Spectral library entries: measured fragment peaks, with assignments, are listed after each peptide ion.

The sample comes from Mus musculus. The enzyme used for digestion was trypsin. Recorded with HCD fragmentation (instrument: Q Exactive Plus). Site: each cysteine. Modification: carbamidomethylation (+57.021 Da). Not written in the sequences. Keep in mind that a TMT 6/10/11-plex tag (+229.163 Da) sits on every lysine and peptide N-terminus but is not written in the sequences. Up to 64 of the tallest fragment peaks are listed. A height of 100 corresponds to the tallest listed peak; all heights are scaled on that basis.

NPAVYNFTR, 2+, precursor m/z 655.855
  109.0760; 5.6%
  110.0712; 7.9%
  112.0869; 4.4% immonium R-NH3
  116.0704; 6.7%
  120.0807; 23.0% immonium F
  136.0753; 27.1% immonium Y
  141.1017; 5.3% internal-PA-CO
  144.0763; 4.8%
  158.0921; 11.4% y1-NH3
  169.0964; 16.9% internal-PA
  173.1490; 11.2%
  175.1184; 52.8% y1
  175.1556; 6.1%
  176.1593; 8.1%
  186.1523; 7.1%
  188.1592; 9.5%
  230.1694; 100.0% tag ion
  234.1228; 4.8% internal-NF-CO
  248.1798; 15.2%
  249.0862; 4.4%
  249.1228; 3.6% internal-FT
  259.1392; 14.6% y2-NH3
  262.1179; 4.5% internal-NF
  268.1645; 15.0% internal-PAV
  276.1647; 5.8% y2
  278.1126; 12.2% internal-YN
  283.1394; 3.6%
  299.1910; 5.2%
  306.1888; 3.3%
  316.2170; 40.1% a1
  344.2119; 88.0% b1
  376.2745; 3.6%
  377.1811; 4.3% internal-VYN
  403.2328; 4.3%
  406.2080; 6.8% y3-NH3
  423.2335; 6.0% y3
  431.2277; 5.0% internal-PAVY
  441.2646; 6.0% b2
  450.7802; 4.5%
  484.3062; 7.2% a3
  512.3012; 30.8% b3
  520.2495; 9.8% y4-NH3
  528.2432; 3.9%
  537.2771; 5.6% y4
  581.5528; 3.7%
  583.3741; 5.9% a4
  611.3692; 45.0% b4
  633.8392; 3.4%
  646.8469; 3.2% prec-H2O²⁺
  647.3432; 16.0% prec-NH3²⁺
  683.3124; 4.4% y5-NH3
  700.3374; 10.7% y5
  774.4319; 13.9% b5
  799.4078; 8.7% y6
  870.4436; 6.7% y7
  888.4728; 15.0% b6
  950.4715; 4.9% y8-NH3
  967.4950; 56.4% y8
  1081.5359; 8.1%
  1136.5499; 4.1%
  1152.5781; 6.9%
  1153.5742; 27.1%
  1155.5829; 23.8%
  1156.5841; 27.0%
P(correct): 0.99

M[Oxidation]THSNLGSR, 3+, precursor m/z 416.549
  110.0713; 100.0% immonium H
  111.0554; 8.6%
  112.0870; 9.5% immonium R-NH3
  115.0864; 6.8%
  116.0707; 3.8%
  158.0921; 21.8% y1-NH3
  175.1184; 32.7% y1
  202.0812; 15.0% internal-SN
  230.1695; 34.1% tag ion
  240.1493; 22.3%
  245.1239; 8.4% y2-NH3
  253.1570; 14.4%
  254.1468; 3.9%
  262.1502; 4.6% y2
  262.1622; 82.8%
  272.1482; 10.3%
  276.1599; 16.3%
  284.1347; 7.0%
  285.1551; 14.5% internal-NLG
  292.1936; 7.7%
  294.1613; 46.9%
  296.6734; 11.4%
  299.1543; 7.0% b3-H2O²⁺
  301.1613; 3.6% y3-H2O
  302.1451; 11.5% y3-NH3
  305.6785; 8.0%
  308.1584; 8.3% b3²⁺
  310.6707; 7.5%
  313.2065; 14.7%
  319.1708; 31.6% y3
  332.1907; 3.7%
  337.6772; 3.6%
  345.1814; 3.9%
  353.6949; 4.0%
  356.2139; 6.3%
  360.2437; 3.8%
  362.7184; 11.0%
  367.6914; 15.3%
  370.2275; 6.9%
  376.6941; 15.8% y7-H2O²⁺
  377.2012; 10.2% b1
  383.5380; 10.5%
  385.6976; 13.4% y7²⁺
  386.2593; 11.3%
  389.2118; 22.2%
  395.2168; 12.2% prec-CH4SO³⁺
  396.2454; 5.1%
  399.6910; 3.6% b5-H2O²⁺
  408.2515; 8.7%
  408.7511; 40.4%
  414.2531; 33.0% b2-CH4SO
  427.2163; 3.6% y8-H2O²⁺
  429.3020; 3.5%
  432.2551; 27.7% y4
  442.2403; 6.9%
  478.2502; 11.8% b2
  529.2699; 15.6% y5-NH3
  546.2966; 27.9% y5
  581.0135; 11.4%
  633.3300; 49.2% y6
  659.3687; 10.7%
  675.3948; 18.0%
  676.3957; 43.0%
  678.4052; 13.2%
P(correct): 0.99

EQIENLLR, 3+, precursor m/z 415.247
  102.0551; 4.2% immonium E
  112.0869; 2.0% immonium R-NH3
  116.0704; 2.7%
  141.1017; 7.9%
  149.1069; 2.4%
  156.1125; 2.3%
  158.0918; 5.2% y1-NH3
  175.1183; 28.8% y1
  200.1384; 3.4%
  211.1406; 2.0%
  219.6541; 15.0%
  220.1460; 6.8%
  228.1332; 2.3%
  228.1578; 2.4%
  228.6594; 100.0%
  230.1693; 9.2% tag ion
  234.1436; 3.2%
  241.1409; 1.8%
  242.6568; 12.2%
  244.0918; 3.2%
  247.1958; 2.8%
  256.6541; 9.2%
  257.1698; 1.7%
  264.1775; 3.6%
  271.1753; 6.9% y2-NH3
  276.1656; 6.6%
  278.1750; 4.4%
  283.1672; 5.9%
  286.6884; 7.8%
  288.2019; 12.1% y2
  292.1725; 8.6%
  294.1427; 1.9%
  316.2171; 2.4%
  339.1655; 2.0% internal-IEN-H2O
  341.2165; 1.6% internal-NLL
  342.6961; 4.7%
  343.2280; 1.8%
  343.2521; 1.7%
  344.2117; 9.1%
  351.2094; 2.2%
  356.6947; 1.4%
  357.1751; 1.5% internal-IEN
  361.2381; 6.2%
  365.2074; 2.9%
  384.2589; 1.7% y3-NH3
  391.2043; 2.4%
  394.8997; 2.0%
  399.7162; 3.4%
  400.2401; 2.5%
  401.2854; 11.3% y3
  422.2279; 6.2%
  456.3113; 2.4%
  472.3061; 2.8%
  484.3049; 5.4%
  498.3009; 3.6% y4-NH3
  515.3284; 17.2% y4
  526.2957; 2.2%
  529.3276; 6.3%
  555.3374; 5.5%
  600.3641; 2.3%
  626.3593; 5.1% y5-H2O
  627.3425; 4.2% y5-NH3
  644.3698; 15.0% y5
  715.4072; 5.9%
P(correct): 0.90

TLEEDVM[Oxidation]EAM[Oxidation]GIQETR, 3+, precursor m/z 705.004
  102.0554; 13.9% immonium E
  107.9673; 5.2%
  110.0715; 16.3%
  120.0811; 13.1%
  136.0757; 18.7%
  138.0551; 5.4%
  155.0816; 6.7%
  158.0923; 8.2% y1-NH3
  158.9642; 5.3%
  166.0860; 7.6%
  167.0815; 4.8%
  175.1190; 27.7% y1
  185.0919; 7.7%
  187.0714; 11.6%
  195.0765; 5.7%
  213.0871; 5.9%
  227.0663; 4.4% internal-ED-H2O
  230.1701; 24.3% tag ion
  236.0916; 18.2%
  241.0817; 4.5%
  245.0765; 6.5% internal-ED
  245.1811; 14.4%
  248.1804; 10.4%
  249.0901; 5.5% internal-M[Oxidation]E-CO
  258.1087; 5.0% internal-QE
  259.0750; 8.6% internal-M[Oxidation]E-H2O
  259.1395; 6.9% y2-NH3
  262.1836; 25.4%
  263.1917; 12.6%
  264.0865; 16.7%
  276.1666; 33.8% y2
  277.0850; 20.4% internal-M[Oxidation]E
  321.1081; 9.8%
  330.1122; 4.8% internal-M[Oxidation]EA-H2O
  331.2172; 11.2% b1
  348.1225; 5.1% internal-M[Oxidation]EA
  376.2765; 7.7%
  405.2092; 8.3% y3
  409.2116; 4.5%
  444.3018; 15.8% b2
  516.2410; 6.4% y4-NH3
  532.2632; 4.8%
  533.2676; 24.7% y4
  549.3141; 5.5%
  551.2904; 4.6%
  564.7852; 5.3%
  573.3450; 26.0% b3
  646.3524; 6.3% y5
  648.3823; 5.2%
  662.6738; 4.4%
  702.3851; 12.3% b4
  703.3735; 35.0% y6
  786.4097; 23.7% y7-CH4SO
  799.4043; 6.9% b5-H2O
  817.4131; 100.0% b5
  850.4069; 9.5% y7
  857.4447; 19.1% y8-CH4SO
  859.4492; 4.3%
  864.4567; 7.0%
  916.4823; 29.5% b6
  961.5097; 27.1%
  968.4773; 4.7%
  986.4888; 11.5% y9-CH4SO
  1063.5104; 5.0% b7
P(correct): 0.99

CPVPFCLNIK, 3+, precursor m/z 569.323
  110.0716; 33.7%
  116.0168; 4.4%
  120.0810; 20.7% immonium F
  133.0431; 40.0% immonium C(cam)
  136.0757; 8.5%
  158.0921; 5.2%
  159.0917; 7.7%
  166.0498; 6.3%
  169.1333; 3.9%
  173.1493; 4.0%
  175.1190; 16.5%
  176.1595; 5.0%
  183.0765; 11.8%
  183.1127; 5.3%
  200.1029; 15.9%
  200.1391; 5.7% internal-LN-CO
  207.1128; 5.1%
  217.1335; 28.9% internal-PF-CO
  228.1338; 5.9% internal-LN
  230.1702; 66.7% tag ion
  245.1283; 18.8% internal-PF
  246.1265; 11.2% internal-CL-CO
  248.1806; 21.9%
  251.1500; 4.0%
  262.1545; 10.3%
  263.1911; 7.5%
  274.1216; 4.7% internal-CL
  277.1409; 6.1%
  279.6670; 50.8%
  293.6644; 15.2%
  314.1496; 21.8%
  315.1777; 11.5%
  318.1227; 7.6%
  323.2339; 6.4%
  342.1914; 5.2%
  343.2536; 7.1%
  352.2545; 6.9%
  362.2060; 11.1% a1
  376.2755; 87.3% y1
  377.1644; 5.2%
  386.2603; 5.3%
  388.1646; 4.0% internal-CLN
  390.2005; 63.6% b1
  405.1592; 10.0% internal-PFC
  456.3376; 5.3%
  487.2533; 12.0% b2
  489.3597; 31.1% y2
  499.3438; 4.5%
  558.3268; 34.2% a3
  586.3223; 100.0% b3
  586.3744; 11.6% y3-NH3
  597.3140; 4.2%
  603.4031; 35.4% y3
  658.3990; 4.9%
  699.4635; 4.7% y4-NH3
  716.4859; 11.9% y4
  725.3718; 9.0%
  802.4476; 9.6% a5
  830.4429; 17.9% b5
  838.4551; 10.1%
  876.5162; 4.2% y5
  899.4642; 9.3%
  975.5136; 6.5%
  990.4722; 5.4% b6
P(correct): 0.99

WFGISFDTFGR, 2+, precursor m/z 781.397
  109.0760; 5.6%
  110.0712; 4.9%
  112.0868; 5.9% immonium R-NH3
  116.0704; 4.6%
  120.0806; 34.8% immonium F
  136.0752; 6.0%
  158.0918; 14.4% y1-NH3
  159.0907; 3.5% immonium W
  169.0963; 3.9%
  169.1329; 16.4%
  172.1073; 4.7%
  173.1490; 5.0%
  175.1182; 25.0% y1
  175.1555; 5.2%
  176.1589; 6.6%
  183.1486; 9.1%
  186.1521; 4.8%
  188.1589; 9.4%
  197.1277; 15.4%
  201.1015; 5.3%
  205.0964; 3.4% internal-FG
  207.1116; 5.6% internal-SF-CO
  211.1433; 4.3%
  215.1131; 11.3% y2-NH3
  221.1274; 7.7% internal-TF-CO
  230.1692; 100.0% tag ion
  232.1393; 5.1% y2
  235.1065; 4.7% internal-SF
  245.0113; 5.6%
  248.1797; 8.6%
  249.1225; 3.7% internal-TF
  263.1014; 3.4% internal-FD
  311.1690; 4.0%
  312.1539; 7.2%
  343.2523; 5.2%
  350.1331; 5.0% internal-SFD
  362.1805; 5.9% y3-NH3
  376.2737; 5.4%
  379.2073; 4.8% y3
  388.2527; 17.5% a1
  416.2477; 30.1% b1
  436.2284; 6.7%
  456.3376; 3.7%
  480.2545; 58.6% y4
  535.3225; 3.5% a2
  563.3152; 10.9% b2
  593.3928; 3.9%
  620.3367; 19.2% b3
  705.4250; 7.0% a4
  733.4194; 13.7% b4
  760.4828; 4.4%
  760.8182; 3.9%
  798.4210; 4.8%
  802.4399; 4.4% b5-H2O
  820.4513; 9.8% b5
  829.3793; 6.8% y7
  999.4851; 10.5% y9
  1008.5587; 3.9%
  1082.5455; 18.2% b7
  1146.5531; 14.8% y10
  1183.5924; 3.4% b8
  1332.6315; 5.7%
  1403.6709; 6.5%
  1404.6697; 15.3%
P(correct): 0.99